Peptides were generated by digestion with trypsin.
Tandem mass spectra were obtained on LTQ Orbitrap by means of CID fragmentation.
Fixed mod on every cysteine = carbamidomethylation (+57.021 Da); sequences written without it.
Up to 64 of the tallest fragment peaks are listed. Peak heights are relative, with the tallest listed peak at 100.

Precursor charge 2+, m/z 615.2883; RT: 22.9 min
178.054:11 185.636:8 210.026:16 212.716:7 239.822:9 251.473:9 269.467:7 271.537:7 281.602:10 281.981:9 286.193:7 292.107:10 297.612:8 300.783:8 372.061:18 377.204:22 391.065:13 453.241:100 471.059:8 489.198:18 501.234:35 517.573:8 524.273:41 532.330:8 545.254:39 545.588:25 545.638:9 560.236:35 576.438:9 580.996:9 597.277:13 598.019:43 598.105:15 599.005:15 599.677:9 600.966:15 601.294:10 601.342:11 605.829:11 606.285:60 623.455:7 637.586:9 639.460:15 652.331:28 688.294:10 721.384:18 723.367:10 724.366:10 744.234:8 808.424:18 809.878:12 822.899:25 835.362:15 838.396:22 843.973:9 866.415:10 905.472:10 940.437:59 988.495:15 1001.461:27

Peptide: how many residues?
10 residues long.

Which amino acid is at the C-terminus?
Lysine, i.e. K.

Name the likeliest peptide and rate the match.
1. EVYDAQFTEK | near certain, 99%

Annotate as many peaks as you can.
y3 377.204, y4 524.273, y5 652.331, y6 723.367, y7 838.396, y8 1001.461, y8(2+) 501.234, b4-18 489.198, b5-18 560.236, b6-18 688.294, b7-18 835.362, p-18(2+) 606.285